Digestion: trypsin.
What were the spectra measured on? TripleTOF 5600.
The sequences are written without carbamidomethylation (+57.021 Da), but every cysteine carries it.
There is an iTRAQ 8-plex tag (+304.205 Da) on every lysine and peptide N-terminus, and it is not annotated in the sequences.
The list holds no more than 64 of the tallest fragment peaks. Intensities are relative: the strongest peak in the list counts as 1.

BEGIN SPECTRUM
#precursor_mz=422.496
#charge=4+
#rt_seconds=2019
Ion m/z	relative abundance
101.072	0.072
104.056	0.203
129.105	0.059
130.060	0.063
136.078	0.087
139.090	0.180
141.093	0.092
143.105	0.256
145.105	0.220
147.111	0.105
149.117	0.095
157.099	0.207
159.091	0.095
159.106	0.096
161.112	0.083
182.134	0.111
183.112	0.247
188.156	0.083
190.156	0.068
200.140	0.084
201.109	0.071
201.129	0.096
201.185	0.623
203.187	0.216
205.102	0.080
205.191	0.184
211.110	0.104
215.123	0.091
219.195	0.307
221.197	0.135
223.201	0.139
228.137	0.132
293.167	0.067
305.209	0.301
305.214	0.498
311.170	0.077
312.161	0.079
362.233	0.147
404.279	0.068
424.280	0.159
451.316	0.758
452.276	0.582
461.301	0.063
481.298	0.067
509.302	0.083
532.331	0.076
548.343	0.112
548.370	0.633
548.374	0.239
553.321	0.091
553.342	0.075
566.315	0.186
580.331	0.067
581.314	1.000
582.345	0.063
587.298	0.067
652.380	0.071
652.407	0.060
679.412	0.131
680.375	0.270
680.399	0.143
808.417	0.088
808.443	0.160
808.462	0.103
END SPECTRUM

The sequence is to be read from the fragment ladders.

At charge 4+, a precursor m/z of 422.496 gives a neutral mass of 1685.955 Da.

y series, C-terminal residue first, counted from water plus a proton (19.018):
y1 451.316: +432.298 = K(+304.21)
y2 548.370: +97.054 = P
y3 679.412: +131.042 = M
Going from the last y ion to the whole peptide (MH+): 1007.55 = an open gap

Here is the b series, read from the N-terminus and starting from a proton (1.007):
b1 452.276: +451.269 = F with the terminal +304.21
b2 581.314: +129.038 = E
b3 680.399: +99.085 = V
b4 808.443: +128.044 = Q

From b 808.443, y 679.412 and the neutral mass: 200.11 = a mass that would fit L/I + S, or T + V

Reading, N- to C-terminus: FEVQ<gap 200.11>MPK (unresolved stretches are given as masses).

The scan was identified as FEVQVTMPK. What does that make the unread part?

Gap 200.11 -> VT (200.116)
Calculated mass 1685.964 Da; observed 1685.955 Da.

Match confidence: 99%
Fragment matches: Imm-Q at 101.072, whole tag at 305.214, a1 at 424.280, y1 at 451.316, b1 at 452.276, y2 at 548.370, a2 at 553.321, b2 at 581.314, a3 at 652.407, y3 at 679.412, b3 at 680.399, b4 at 808.443